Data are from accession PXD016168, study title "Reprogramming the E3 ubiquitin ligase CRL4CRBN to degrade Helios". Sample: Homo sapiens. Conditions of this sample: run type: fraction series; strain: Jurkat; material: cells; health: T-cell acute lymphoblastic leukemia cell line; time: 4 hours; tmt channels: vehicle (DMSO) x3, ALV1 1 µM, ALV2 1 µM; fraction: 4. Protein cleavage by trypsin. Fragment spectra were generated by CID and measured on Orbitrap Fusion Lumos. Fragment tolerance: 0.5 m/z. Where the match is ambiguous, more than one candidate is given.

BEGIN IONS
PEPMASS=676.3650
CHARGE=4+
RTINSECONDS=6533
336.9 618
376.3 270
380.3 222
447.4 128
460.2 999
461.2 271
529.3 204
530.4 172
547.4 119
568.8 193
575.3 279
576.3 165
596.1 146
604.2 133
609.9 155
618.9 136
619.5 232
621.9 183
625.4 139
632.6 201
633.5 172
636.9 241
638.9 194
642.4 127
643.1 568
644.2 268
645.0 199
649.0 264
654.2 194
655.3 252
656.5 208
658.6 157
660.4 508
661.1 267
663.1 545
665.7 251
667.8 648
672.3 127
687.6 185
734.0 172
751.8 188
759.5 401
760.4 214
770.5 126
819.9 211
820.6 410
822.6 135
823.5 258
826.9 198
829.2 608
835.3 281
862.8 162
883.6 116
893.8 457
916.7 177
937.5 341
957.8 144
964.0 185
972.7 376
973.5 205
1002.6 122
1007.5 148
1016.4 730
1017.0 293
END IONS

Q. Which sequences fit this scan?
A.
  [+229.1629]-VTSVVFHPSQDLVFSASPDATIR | confident

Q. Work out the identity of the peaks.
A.
y6(2+): 336.9
y4: 460.2
y4 13C: 461.2
y5: 575.3
y12(2+): 638.9
y6-NH3: 655.3
y6: 672.3
y7: 759.5
b12(2+): 770.5
b13(2+): 819.9
b14(2+): 893.8
b16(2+): 972.7
b17(2+): 1016.4

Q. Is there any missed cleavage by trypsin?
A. No missed sites.

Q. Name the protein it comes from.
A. Pre-mRNA-processing factor 19 (PRPF19, Q9UMS4), residues 267 to 289.

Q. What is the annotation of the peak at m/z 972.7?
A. Peak at m/z 972.7, assigned b16(2+): the first 16 residues (VTSVVFHPSQDLVFSA), charge 2+.